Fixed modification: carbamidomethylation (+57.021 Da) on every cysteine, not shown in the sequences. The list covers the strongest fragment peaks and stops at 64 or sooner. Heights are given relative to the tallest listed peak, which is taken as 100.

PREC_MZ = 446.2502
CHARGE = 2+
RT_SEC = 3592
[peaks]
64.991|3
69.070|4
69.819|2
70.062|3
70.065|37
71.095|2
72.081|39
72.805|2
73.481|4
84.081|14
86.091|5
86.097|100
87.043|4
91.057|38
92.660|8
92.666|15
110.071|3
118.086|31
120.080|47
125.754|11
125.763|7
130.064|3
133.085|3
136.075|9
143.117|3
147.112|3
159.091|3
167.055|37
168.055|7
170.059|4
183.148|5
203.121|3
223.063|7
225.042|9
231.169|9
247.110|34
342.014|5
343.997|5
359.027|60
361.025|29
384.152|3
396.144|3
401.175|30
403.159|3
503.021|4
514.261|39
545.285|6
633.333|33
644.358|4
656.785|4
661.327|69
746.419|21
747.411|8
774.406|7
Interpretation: REDLFIV
Confidence in the match: leaning
Peak assignments: 72.08: immonium V, 86.10: immonium L/I, 118.09: y1, 120.08: immonium F, 231.17: y2, 384.15: b3-NH3, 401.18: b3, 514.26: b4, 633.33: a5, 661.33: b5, 746.42: a6, 774.41: b6

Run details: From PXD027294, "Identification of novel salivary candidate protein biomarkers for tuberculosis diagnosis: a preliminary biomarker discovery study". Source species: Homo sapiens. Experimental condition: material: saliva. The proteins were cleaved with trypsin. For these measurements the instrument was Q Exactive and fragmentation was done by HCD.